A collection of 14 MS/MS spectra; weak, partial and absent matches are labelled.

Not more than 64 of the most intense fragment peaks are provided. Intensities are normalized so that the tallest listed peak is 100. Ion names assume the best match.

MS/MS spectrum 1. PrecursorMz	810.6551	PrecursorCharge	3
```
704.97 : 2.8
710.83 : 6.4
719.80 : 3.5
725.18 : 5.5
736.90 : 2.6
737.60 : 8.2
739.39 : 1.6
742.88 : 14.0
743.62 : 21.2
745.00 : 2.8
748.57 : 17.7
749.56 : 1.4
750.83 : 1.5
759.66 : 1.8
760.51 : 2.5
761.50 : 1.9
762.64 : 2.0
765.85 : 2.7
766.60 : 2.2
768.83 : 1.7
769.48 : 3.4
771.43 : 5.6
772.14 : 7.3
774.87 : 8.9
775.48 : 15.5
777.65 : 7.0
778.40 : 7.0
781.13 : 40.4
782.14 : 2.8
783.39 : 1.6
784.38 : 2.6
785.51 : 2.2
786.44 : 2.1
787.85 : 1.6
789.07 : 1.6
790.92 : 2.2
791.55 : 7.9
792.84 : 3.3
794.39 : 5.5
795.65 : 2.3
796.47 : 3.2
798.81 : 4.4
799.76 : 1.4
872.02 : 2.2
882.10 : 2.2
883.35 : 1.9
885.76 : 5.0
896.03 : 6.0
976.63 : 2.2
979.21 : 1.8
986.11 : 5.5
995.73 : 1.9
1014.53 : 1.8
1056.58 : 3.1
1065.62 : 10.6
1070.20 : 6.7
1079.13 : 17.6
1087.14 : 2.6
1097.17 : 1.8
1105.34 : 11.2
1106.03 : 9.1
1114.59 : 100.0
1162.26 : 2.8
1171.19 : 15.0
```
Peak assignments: 1114.59 is b19++, 781.13 is b20+++, 743.62 is b19+++, 748.57 is b20-H3PO4+++, 1079.13 is b18++, 1171.19 is b20++, 1105.34 is b19-H2O++, 1065.62 is b19-H3PO4++
Suggested sequence: EKREEEEDNEDDGS(ph)DLGEALA
Reliability: fairly confident, 90%
Error: +1.8 ppm
Backbone bonds with an ion: 3 of 20
Source protein: Chromatin accessibility complex protein 1 (Chrac1, Q9JKP8)
Precursor neutral mass: 2428.943 Da
Order not shown by the fragments: E1-E18

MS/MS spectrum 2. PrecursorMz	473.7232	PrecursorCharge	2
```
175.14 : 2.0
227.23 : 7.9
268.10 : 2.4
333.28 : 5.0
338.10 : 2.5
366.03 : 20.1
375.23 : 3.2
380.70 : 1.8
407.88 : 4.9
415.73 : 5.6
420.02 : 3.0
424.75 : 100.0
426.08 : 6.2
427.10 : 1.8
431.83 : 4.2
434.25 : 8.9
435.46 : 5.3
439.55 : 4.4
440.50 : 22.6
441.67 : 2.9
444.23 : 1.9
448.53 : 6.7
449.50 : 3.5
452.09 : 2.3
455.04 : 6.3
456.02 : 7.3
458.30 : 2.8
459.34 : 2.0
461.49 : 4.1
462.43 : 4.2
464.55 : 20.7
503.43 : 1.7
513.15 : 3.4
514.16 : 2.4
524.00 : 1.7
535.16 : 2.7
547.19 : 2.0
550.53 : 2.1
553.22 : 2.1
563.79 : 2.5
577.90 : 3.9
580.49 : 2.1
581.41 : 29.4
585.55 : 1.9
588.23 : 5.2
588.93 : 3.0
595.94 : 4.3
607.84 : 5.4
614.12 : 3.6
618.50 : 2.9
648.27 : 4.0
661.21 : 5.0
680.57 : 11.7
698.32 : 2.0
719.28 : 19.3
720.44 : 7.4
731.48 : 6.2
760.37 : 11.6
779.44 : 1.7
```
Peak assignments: 424.75 is p-H3PO4++, 581.41 is y5, 464.55 is p-H2O++, 366.03 is b3, 680.57 is y6, 434.25 is y4, 333.28 is y3, 513.15 is b4, 268.10 is b3-H3PO4, 175.14 is y1
Suggested sequence: S(ph)VVFTSAR
Reliability: confident, 99%
Error: -0.3 ppm
Backbone bonds with an ion: 5 of 7
Source protein: Carbonic anhydrase 14 (Ca14, Q9WVT6)
Precursor neutral mass: 945.432 Da
Order not shown by the fragments: S1-V2, S6-A7

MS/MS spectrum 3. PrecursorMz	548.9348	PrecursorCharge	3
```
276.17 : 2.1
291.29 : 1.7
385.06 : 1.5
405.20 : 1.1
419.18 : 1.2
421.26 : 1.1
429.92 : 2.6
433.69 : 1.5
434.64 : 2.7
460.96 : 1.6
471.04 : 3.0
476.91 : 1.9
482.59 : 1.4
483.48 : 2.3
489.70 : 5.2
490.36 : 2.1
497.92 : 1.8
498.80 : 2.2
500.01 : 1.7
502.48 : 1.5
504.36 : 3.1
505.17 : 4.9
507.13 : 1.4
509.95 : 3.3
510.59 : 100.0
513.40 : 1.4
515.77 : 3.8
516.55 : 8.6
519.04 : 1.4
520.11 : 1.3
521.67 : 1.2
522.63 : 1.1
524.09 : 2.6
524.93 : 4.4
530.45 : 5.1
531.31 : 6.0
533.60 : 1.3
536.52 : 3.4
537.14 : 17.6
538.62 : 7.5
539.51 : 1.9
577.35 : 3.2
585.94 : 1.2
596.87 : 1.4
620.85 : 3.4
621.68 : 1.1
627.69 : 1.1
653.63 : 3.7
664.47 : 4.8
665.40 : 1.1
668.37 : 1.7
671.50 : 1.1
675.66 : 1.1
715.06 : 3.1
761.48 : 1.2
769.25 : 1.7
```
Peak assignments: 516.55 is p-H3PO4+++, 620.85 is y11++, 577.35 is y10++, 715.06 is y13++, 429.92 is y8++, 498.80 is b10-H3PO4++
Suggested sequence: ESTSSKS(ph)PPIFLSGK
Reliability: leaning, 75%
Next best: ESTSS(ph)KSPPIFLSGK - doubtful, 15%
The site of the modification is ambiguous.
Source protein: General transcription factor II-I (Gtf2i, Q3UHU8)
Precursor neutral mass: 1643.783 Da

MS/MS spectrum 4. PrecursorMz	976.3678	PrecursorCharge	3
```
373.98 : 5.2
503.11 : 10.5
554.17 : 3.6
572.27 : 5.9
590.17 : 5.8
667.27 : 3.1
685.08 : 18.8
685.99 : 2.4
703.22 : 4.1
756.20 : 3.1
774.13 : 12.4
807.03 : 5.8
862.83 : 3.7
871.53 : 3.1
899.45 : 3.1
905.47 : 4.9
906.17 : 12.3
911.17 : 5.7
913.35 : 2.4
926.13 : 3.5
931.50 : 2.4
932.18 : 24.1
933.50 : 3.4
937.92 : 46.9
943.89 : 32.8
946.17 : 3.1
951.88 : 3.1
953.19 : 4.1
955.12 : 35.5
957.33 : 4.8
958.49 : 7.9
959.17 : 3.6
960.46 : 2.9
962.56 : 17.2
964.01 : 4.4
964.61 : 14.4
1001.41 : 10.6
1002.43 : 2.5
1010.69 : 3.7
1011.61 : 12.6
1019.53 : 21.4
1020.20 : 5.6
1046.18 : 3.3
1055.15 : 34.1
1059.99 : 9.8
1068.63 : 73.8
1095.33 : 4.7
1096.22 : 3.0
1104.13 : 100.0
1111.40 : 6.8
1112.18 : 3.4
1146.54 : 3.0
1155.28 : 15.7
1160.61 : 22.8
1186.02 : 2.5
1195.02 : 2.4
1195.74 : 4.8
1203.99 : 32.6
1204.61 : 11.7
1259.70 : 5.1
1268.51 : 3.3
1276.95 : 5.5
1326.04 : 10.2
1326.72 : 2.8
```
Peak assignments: 1104.13 is y17++, 1068.63 is y16++, 955.12 is y14++, 1055.15 is y17-H3PO4++, 943.89 is p-H3PO4+++, 1203.99 is y19++, 1160.61 is y18++, 1019.53 is b9, 685.08 is y10++, 962.56 is y15-H3PO4++, 1155.28 is y19-H3PO4++, 1011.61 is y15++, 774.13 is y18+++ or b7-H2O, 906.17 is b8 or y14-H3PO4++, 1001.41 is b9-H2O, 503.11 is b4-H2O, 1326.04 is y21++, 807.03 is y12++, 590.17 is b5-H2O, 703.22 is b6-H2O, 1268.51 is y20++, 871.53 is y13++
Suggested sequence: EM(ox)DESLANLS(ph)EDEYYS(ph)EEERNAK
Reliability: leaning, 75%
Next best: EM(ox)DESLANLS(ph)EDEYY(ph)SEEERNAK - doubtful, 10%; EM(ox)DESLANLS(ph)EDEY(ph)YSEEERNAK - doubtful, 10%
The site of the modification is ambiguous.
Source protein: Lysine-specific histone demethylase 1A (Kdm1a, Q6ZQ88)
Precursor neutral mass: 2926.082 Da

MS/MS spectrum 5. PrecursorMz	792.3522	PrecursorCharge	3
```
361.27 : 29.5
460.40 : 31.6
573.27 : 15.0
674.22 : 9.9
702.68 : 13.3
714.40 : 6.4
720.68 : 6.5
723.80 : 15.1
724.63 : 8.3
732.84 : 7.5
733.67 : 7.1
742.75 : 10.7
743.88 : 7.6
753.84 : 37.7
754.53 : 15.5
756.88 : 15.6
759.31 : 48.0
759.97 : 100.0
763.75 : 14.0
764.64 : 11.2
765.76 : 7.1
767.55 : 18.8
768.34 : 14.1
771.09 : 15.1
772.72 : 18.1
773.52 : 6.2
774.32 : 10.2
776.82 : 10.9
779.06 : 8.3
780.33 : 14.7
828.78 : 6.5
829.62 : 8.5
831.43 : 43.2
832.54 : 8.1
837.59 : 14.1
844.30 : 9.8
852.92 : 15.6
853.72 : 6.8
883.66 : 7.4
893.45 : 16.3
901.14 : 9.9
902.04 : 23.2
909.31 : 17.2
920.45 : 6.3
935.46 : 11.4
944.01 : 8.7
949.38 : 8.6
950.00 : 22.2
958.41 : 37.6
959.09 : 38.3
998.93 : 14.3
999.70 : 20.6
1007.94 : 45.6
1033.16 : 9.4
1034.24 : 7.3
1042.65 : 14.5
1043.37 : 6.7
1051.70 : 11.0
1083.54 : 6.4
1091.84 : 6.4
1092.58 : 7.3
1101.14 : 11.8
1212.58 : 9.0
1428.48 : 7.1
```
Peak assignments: 759.97 is p-H3PO4+++, 1007.94 is b16++, 831.43 is y7, 958.41 is b15++, 460.40 is y4, 361.27 is y3, 902.04 is b14++, 772.72 is b12++, 909.31 is b15-H3PO4++, 852.92 is b14-H3PO4++, 573.27 is y5 or b9-H2O++, 1042.65 is b17-H2O++, 998.93 is b16-H2O++, 837.59 is b13++, 1101.14 is b18++, 935.46 is b7, 1051.70 is b17++, 674.22 is b5-H2O or b11-H3PO4++, 1212.58 is y10, 949.38 is b15-H2O++, 832.54 is y7 iso1, 1428.48 is b11-NH3, 720.68 is y12++, 714.40 is b11-H2O++
Suggested sequence: QRYDENEDLS(ph)DVEEIVSVR
Reliability: confident, 99%
Error: +0.9 ppm
Backbone bonds with an ion: 9 of 18
Source protein: Lysine-specific demethylase 2B (Kdm2b, Q6P1G2)
Precursor neutral mass: 2374.035 Da
Order not shown by the fragments: Q1-E7, D8-L9, S10-V12

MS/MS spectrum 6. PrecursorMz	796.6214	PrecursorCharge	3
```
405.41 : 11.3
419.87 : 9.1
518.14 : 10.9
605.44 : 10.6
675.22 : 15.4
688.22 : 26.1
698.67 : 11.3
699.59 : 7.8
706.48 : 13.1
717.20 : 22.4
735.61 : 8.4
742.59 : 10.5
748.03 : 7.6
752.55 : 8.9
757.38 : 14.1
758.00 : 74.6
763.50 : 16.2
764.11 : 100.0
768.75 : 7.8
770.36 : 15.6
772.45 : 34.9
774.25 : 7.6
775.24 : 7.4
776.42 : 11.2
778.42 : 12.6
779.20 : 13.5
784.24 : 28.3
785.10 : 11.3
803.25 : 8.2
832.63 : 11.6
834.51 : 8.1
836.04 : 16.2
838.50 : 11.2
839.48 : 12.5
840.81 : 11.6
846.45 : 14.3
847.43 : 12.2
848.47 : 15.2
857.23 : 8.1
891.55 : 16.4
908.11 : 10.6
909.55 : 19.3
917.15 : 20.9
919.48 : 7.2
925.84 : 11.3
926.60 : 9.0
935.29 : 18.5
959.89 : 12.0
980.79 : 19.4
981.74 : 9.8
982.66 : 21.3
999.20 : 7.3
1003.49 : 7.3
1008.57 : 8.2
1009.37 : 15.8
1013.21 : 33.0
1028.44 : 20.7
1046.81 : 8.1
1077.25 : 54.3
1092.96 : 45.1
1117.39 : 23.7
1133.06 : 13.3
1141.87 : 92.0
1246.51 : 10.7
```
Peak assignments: 764.11 is p-H3PO4+++, 1141.87 is b18++, 1077.25 is b17++, 1092.96 is b18-H3PO4++, 1013.21 is y8, 688.22 is b11++, 1117.39 is b9, 717.20 is y6, 917.15 is b7, 1028.44 is b17-H3PO4++, 935.29 is b15-H3PO4++, 675.22 is b5, 1246.51 is b10, 803.25 is b6, 748.03 is y7-H3PO4
Suggested sequence: FVEWLQNAEEES(ph)ES(ph)EGEES
Reliability: fairly confident, 90%
Error: +0.8 ppm
Backbone bonds with an ion: 9 of 18
Source protein: eIF5-mimic protein 1 (Bzw2, Q91VK1)
Precursor neutral mass: 2386.842 Da
Order not shown by the fragments: F1-L5, A8-E9, S12-E13, S14-E17

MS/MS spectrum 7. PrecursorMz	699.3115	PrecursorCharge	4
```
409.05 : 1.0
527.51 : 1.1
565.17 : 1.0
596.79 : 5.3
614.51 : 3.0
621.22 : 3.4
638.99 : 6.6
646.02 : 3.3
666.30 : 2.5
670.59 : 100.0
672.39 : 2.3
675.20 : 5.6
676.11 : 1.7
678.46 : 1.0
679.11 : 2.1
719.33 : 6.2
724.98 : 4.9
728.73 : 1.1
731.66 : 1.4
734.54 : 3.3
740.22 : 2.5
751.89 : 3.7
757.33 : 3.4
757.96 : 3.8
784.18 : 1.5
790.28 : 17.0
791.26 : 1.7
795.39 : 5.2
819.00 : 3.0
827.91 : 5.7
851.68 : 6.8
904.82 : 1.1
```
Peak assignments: 790.28 is y12++ or y18+++
Suggested sequence: ELALS(ph)S(ph)PEDLTQDFEELKREER
Reliability: fairly confident, 85%
Next best: something else - doubtful, 15%
Error: +0.8 ppm
Backbone bonds with an ion: 0 of 21
Source protein: Microtubule-associated protein 1A (Map1a, Q9QYR6)
Precursor neutral mass: 2793.217 Da
Order not shown by the fragments: E1-R22

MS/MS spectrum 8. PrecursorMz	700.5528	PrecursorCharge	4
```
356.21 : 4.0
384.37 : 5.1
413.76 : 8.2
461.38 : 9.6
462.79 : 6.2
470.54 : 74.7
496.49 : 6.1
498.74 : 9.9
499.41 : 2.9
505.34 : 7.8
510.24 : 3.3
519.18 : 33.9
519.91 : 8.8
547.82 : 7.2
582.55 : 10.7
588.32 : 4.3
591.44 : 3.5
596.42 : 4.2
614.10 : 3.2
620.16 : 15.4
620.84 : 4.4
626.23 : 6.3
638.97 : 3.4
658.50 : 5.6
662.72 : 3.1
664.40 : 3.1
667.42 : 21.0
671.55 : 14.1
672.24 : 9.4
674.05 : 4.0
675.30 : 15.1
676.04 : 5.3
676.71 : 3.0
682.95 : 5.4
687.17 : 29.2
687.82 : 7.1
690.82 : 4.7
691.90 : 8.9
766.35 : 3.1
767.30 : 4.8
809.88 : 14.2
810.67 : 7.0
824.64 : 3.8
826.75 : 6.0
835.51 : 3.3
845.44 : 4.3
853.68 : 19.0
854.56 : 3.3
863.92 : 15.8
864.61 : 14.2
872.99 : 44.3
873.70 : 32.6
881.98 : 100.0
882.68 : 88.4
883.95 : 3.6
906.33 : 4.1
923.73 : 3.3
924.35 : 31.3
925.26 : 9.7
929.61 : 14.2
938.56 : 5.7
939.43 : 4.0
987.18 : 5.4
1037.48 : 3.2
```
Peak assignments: 881.98 is y16++ or y24+++, 470.54 is b9-H3PO4++, 872.99 is y16-H2O++, 519.18 is b9++, 924.35 is b8, 853.68 is y15++, 675.30 is y5, 809.88 is y14++, 498.74 is b10-H3PO4++, 925.26 is b8 iso1, 691.90 is b13++, 413.76 is b8-H3PO4++, 938.56 is y17++, 845.44 is y7, 596.42 is b6-H3PO4, 906.33 is b8-H2O, 356.21 is b7-H3PO4++, 1037.48 is b9, 766.35 is y13++
Suggested sequence: RSAS(ph)PDDDLGSSNWEAADLGNEERK
Reliability: leaning, 80%
Next best: RS(ph)ASPDDDLGSSNWEAADLGNEERK - doubtful, 20%
The site of the modification is ambiguous.
Source protein: Small acidic protein (Smap, Q9R0P4)
Precursor neutral mass: 2798.182 Da

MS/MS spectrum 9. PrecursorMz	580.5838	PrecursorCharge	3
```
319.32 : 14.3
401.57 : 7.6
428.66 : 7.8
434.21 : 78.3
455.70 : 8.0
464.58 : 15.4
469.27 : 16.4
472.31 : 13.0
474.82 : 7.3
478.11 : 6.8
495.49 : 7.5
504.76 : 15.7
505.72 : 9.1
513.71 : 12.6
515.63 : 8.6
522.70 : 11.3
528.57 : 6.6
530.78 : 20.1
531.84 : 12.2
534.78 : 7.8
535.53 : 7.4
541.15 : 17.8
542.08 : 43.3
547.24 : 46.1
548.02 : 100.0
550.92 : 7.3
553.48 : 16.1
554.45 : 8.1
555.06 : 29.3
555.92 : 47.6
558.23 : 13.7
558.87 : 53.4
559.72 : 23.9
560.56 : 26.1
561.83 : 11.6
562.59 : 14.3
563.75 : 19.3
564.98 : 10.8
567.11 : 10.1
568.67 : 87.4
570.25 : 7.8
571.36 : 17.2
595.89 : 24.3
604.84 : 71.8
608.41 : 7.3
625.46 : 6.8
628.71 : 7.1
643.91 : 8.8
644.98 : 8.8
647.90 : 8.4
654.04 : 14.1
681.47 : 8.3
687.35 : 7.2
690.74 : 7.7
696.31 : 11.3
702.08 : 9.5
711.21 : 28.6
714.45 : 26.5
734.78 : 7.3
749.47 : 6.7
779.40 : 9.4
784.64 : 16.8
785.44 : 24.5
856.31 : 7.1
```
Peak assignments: 548.02 is p-H3PO4+++, 434.21 is y4, 604.84 is b12-H3PO4++, 547.24 is y5, 714.45 is y6, 785.44 is y7, 319.32 is y3, 654.04 is b12++ or y12-H2O++, 472.31 is y9++, 513.71 is b10++ or y10-H2O++, 696.31 is b6, 522.70 is y10++, 779.40 is b7-H2O, 428.66 is y8++, 690.74 is b14-H3PO4++, 734.78 is b15-H3PO4++, 687.35 is y7-H3PO4, 856.31 is y8
Suggested sequence: SRTAS(ph)LTSAAS(ph)IDGSR
Reliability: doubtful, 30%
Next best: S(ph)RTASLTSAAS(ph)IDGSR - doubtful, 30%; SRT(ph)ASLTSAAS(ph)IDGSR - doubtful, 20%; SRTASLT(ph)SAAS(ph)IDGSR - doubtful, 5%
The site of the modification is ambiguous.
Source protein: Protein NDRG2 (Ndrg2, Q9QYG0)
Precursor neutral mass: 1738.730 Da

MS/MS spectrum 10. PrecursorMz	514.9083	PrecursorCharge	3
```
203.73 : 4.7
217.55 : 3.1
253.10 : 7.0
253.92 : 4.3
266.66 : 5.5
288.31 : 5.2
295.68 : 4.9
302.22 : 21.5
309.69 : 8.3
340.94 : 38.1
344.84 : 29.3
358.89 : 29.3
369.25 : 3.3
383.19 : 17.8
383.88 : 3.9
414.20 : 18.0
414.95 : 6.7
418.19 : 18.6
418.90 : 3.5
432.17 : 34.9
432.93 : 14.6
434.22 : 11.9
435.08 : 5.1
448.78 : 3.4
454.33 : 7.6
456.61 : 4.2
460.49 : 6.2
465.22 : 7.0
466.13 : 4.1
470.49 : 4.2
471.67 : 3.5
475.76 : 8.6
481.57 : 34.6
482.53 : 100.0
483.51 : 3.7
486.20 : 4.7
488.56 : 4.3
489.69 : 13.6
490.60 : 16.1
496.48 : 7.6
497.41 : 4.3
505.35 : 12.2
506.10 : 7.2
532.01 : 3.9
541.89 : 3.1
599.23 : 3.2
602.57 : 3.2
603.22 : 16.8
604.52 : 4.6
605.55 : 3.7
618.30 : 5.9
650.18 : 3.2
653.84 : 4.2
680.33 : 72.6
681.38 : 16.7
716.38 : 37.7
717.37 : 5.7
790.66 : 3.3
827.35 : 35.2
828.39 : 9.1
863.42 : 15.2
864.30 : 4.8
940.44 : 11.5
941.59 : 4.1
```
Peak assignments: 482.53 is p-H3PO4+++, 680.33 is y6, 340.94 is y6++, 716.38 is b6, 827.35 is y7, 432.17 is b7++, 358.89 is b6++, 302.22 is b5++, 418.19 is b10+++, 414.20 is y7++, 383.19 is b7-H3PO4++, 603.22 is b5, 681.38 is y6 iso1, 863.42 is b7, 505.35 is b5-H3PO4, 434.22 is b4-H3PO4, 940.44 is y8, 828.39 is y7 iso1, 309.69 is b6-H3PO4++, 454.33 is y4, 496.48 is b9-H3PO4++, 253.10 is b5-H3PO4++, 717.37 is b6 iso1, 864.30 is b7 iso1, 941.59 is y8 iso1, 217.55 is b4-H3PO4++
Suggested sequence: RAS(ph)HALFPEYSGK
Reliability: confident, 99%
Error: +0.2 ppm
Backbone bonds with an ion: 5 of 12
Source protein: MKIAA0670 protein (Acin1, Q80TU6)
Precursor neutral mass: 1541.703 Da
Order not shown by the fragments: R1-A5, P8-E9, S11-K13

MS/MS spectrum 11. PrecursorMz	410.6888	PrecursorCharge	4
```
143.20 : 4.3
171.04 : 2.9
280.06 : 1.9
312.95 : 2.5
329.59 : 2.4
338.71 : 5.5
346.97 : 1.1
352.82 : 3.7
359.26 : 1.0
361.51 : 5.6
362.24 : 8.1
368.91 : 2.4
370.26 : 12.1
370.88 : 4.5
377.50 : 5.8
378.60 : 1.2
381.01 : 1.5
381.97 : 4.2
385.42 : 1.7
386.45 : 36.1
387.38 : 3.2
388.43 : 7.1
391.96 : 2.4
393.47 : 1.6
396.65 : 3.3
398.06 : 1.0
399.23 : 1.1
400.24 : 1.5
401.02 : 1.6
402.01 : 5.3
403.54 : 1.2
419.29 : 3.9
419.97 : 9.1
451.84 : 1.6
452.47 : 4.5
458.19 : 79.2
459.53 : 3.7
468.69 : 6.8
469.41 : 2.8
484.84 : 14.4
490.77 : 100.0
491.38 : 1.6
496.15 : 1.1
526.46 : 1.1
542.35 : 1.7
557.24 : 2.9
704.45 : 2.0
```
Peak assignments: 490.77 is y11+++, 458.19 is y11-H3PO4+++, 386.45 is p-H3PO4++++, 484.84 is y11-H2O+++, 370.26 is y6-H3PO4++, 419.97 is y7-H3PO4++, 362.24 is y8+++, 468.69 is y7++, 143.20 is a2, 419.29 is y6++, 352.82 is b6++, 171.04 is b2, 557.24 is b5, 704.45 is b6
Suggested sequence: GLDRDFVS(ph)RDHSR
Reliability: tentative, 55%
Next best: GLDRDFVSRDHS(ph)R - tentative, 40%
The site of the modification is ambiguous.
Source protein: Tight junction protein 2 (Tjp2, Q9Z0U1)
Precursor neutral mass: 1638.726 Da

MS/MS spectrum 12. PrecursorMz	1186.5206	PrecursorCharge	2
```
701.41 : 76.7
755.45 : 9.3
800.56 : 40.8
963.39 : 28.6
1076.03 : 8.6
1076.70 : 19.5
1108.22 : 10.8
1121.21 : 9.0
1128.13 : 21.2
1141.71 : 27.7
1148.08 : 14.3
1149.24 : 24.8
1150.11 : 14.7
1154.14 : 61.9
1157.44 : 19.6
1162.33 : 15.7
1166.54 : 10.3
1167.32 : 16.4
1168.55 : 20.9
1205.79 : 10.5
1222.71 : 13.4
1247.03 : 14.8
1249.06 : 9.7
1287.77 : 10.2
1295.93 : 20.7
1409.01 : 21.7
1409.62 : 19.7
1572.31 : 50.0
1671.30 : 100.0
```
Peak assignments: 701.41 is y6, 800.56 is y7, 963.39 is y8, 1409.62 is b13, 1076.70 is y9, 1167.32 is b11, 1205.79 is y10
Suggested sequence: (pyro)-QNSATES(ph)ADSIEIYVPEAQTR
Reliability: doubtful, 35%
Next best: (pyro)-QNS(ph)ATESADSIEIYVPEAQTR - doubtful, 35%; (pyro)-QNSAT(ph)ESADSIEIYVPEAQTR - doubtful, 15%; (pyro)-QNSATESADS(ph)IEIYVPEAQTR - doubtful, 10%
The site of the modification is ambiguous.
Source protein: Disks large-associated protein 4 (Dlgap4, B1AZP2)
Precursor neutral mass: 2371.027 Da

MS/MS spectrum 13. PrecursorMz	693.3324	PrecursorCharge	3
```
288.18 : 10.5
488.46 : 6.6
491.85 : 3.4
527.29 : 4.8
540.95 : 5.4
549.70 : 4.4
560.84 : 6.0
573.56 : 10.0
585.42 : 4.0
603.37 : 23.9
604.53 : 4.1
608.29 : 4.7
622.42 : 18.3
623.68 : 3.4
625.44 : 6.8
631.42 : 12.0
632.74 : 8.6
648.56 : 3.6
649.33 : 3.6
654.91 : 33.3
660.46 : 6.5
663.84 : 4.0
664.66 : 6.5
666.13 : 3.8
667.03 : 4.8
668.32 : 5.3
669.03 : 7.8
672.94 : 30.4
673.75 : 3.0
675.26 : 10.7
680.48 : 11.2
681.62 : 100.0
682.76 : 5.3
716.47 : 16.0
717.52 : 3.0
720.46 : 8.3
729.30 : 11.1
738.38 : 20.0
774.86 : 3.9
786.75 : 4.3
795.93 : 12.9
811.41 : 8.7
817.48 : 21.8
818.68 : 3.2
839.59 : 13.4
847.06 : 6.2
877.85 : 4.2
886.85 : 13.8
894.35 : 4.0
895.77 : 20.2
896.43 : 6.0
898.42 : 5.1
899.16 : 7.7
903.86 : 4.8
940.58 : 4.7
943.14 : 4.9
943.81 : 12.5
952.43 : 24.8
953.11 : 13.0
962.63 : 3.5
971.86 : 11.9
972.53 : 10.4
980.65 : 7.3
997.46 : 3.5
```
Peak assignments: 681.62 is b12++, 672.94 is b12-H2O++, 952.43 is b17++ or y17-H2O++, 603.37 is y5, 817.48 is y7, 895.77 is b16++, 738.38 is b13++, 622.42 is b11-H2O++, 716.47 is y6, 839.59 is b15++, 795.93 is b14++, 631.42 is b11++, 729.30 is b13-H2O++, 288.18 is y2, 811.41 is b7, 632.74 is b12-H3PO4++, 980.65 is y8, 488.46 is y4, 847.06 is b16-H3PO4++, 527.29 is b5-H3PO4, 608.29 is b5-NH3, 549.70 is b10++, 604.53 is y5 iso1, 585.42 is y5-H2O, 962.63 is y8-H2O, 997.46 is b9, 717.52 is y6 iso1
Suggested sequence: RTS(ph)SIADEGTYTLDSILR
Reliability: tentative, 40%
Next best: RTSS(ph)IADEGTYTLDSILR - tentative, 40%; RT(ph)SSIADEGTYTLDSILR - doubtful, 15%
The site of the modification is ambiguous.
Source protein: Unconventional myosin-Va (Myo5a, Q99104)
Precursor neutral mass: 2076.975 Da

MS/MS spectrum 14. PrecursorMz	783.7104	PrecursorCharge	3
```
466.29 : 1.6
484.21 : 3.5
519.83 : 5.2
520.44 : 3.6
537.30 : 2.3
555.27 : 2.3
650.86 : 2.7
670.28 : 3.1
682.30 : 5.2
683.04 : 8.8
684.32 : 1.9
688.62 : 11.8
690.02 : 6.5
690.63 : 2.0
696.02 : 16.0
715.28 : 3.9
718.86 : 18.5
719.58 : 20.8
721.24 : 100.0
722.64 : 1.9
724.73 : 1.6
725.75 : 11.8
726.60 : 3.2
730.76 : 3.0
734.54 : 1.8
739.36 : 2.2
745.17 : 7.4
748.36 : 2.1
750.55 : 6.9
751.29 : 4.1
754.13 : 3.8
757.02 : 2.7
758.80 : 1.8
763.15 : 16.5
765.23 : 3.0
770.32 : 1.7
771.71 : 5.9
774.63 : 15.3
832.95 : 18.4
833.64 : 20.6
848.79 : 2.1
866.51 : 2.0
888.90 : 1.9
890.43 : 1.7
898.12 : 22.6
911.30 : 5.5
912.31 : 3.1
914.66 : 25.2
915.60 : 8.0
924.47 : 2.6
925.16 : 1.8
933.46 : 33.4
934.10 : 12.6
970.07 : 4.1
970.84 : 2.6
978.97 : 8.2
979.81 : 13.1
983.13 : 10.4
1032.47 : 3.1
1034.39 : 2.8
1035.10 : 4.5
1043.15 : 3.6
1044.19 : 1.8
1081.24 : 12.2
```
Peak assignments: 721.24 is y19+++, 933.46 is y16++, 898.12 is y15++, 1081.24 is y19++, 688.62 is y19-H3PO4+++ or y18+++, 983.13 is y17++, 484.21 is b5, 650.86 is y11++, 757.02 is b15-H3PO4++, 555.27 is b6, 537.30 is b6-H2O, 739.36 is y6
Suggested sequence: TSPVVAPT(ph)SEPSS(ph)PLHTQLLK
Reliability: tentative, 40%
Next best: TSPVVAPTS(ph)EPSS(ph)PLHTQLLK - doubtful, 35%; TSPVVAPTS(ph)EPS(ph)SPLHTQLLK - doubtful, 5%; TSPVVAPTSEPS(ph)S(ph)PLHTQLLK - doubtful, 5%
The site of the modification is ambiguous.
Source protein: SLIT-ROBO Rho GTPase-activating protein 2 (Srgap2, Q91Z67)
Precursor neutral mass: 2348.109 Da

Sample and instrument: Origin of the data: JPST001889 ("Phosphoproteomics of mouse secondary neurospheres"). Sample from Mus musculus. Proteins extracted from secondary neurospheres, digested, phosphopeptides enriched by HAMMOC (hydroxy acid-modified metal oxide chromatography), label-free nanoLC-MS/MS on LTQ Orbitrap, Mascot search, phosphopeptide peak areas clustered. Digestion: trypsin. For these measurements the instrument was LTQ Orbitrap. Low-resolution MS/MS; allow 0.5 m/z on fragment masses.